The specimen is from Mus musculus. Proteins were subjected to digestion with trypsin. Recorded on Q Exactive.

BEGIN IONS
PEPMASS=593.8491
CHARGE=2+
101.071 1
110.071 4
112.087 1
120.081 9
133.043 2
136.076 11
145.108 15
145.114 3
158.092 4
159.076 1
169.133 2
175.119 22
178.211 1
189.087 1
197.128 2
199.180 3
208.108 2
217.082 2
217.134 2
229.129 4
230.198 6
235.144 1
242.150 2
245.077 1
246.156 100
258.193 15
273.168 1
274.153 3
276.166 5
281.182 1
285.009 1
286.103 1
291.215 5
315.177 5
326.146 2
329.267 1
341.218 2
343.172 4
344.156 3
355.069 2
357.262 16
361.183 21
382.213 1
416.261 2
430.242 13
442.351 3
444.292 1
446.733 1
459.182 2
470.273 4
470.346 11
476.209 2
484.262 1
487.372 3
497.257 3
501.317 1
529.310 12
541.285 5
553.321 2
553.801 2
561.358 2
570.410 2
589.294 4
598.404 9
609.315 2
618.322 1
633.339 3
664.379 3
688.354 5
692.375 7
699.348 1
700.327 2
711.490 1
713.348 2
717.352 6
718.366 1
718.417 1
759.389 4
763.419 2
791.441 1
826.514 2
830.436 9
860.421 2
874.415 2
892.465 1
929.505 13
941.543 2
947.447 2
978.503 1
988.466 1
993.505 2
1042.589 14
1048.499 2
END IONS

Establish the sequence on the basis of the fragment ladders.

The precursor has m/z 593.8491 and charge 2+, which gives a neutral mass of 1185.684 Da.

Reading the y ions from the C-terminus, with water plus a proton (19.018) as the start:
y1 175.119: +156.101 = R
y2 246.156: +71.037 = A
y3 361.183: +115.027 = possibly D
y4 476.209: +115.026 = D
y5 589.294: +113.085 = L/I
y6 717.352: +128.058 = Q
y7 830.436: +113.084 = L/I
y8 929.505: +99.069 = V
The gap from the last y ion to the whole peptide (MH+) is 257.19, which corresponds to L/I with the terminal +144.10

b ladder as read from the N-terminus, with a proton (1.007) as the base:
b1 258.193: +257.186 = L/I with the terminal +144.10
b2 357.262: +99.069 = V
b3 470.346: +113.084 = L/I
b4 598.404: +128.058 = Q
b5 711.490: +113.086 = L/I
b6 826.514: +115.024 = D
b7 941.543: +115.029 = possibly D
Remainder from the last b ion to MH+ minus water: 227.14 = perhaps A + R, or L/I + N, or Q + V (order unknown)

Combined: (itraq4)-LVLQLD<115.029>AR. These steps give only the mass of each gap. Any L could be I.

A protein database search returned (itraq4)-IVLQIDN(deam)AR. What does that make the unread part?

N(deam) accounts for the 115.029 gap (calc. 115.027).
Peptide mass: 1185.684 Da (calculated).

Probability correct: 99%
Peaks accounted for: {"101.071": "immonium Q", "112.087": "immonium R-NH3", "145.108": "whole tag", "158.092": "y1-NH3", "175.119": "y1", "229.129": "y2-NH3", "230.198": "a1", "242.150": "int LQ", "246.156": "y2", "258.193": "b1", "329.267": "a2", "341.218": "int VLQ", "343.172": "y3-H2O", "344.156": "y3-NH3", "357.262": "b2", "361.183": "y3", "442.351": "a3", "459.182": "y4-NH3", "470.346": "b3", "476.209": "y4", "570.410": "a4", "589.294": "y5", "598.404": "b4", "699.348": "y6-H2O", "700.327": "y6-NH3", "711.490": "b5", "717.352": "y6", "826.514": "b6", "830.436": "y7", "929.505": "y8", "941.543": "b7"}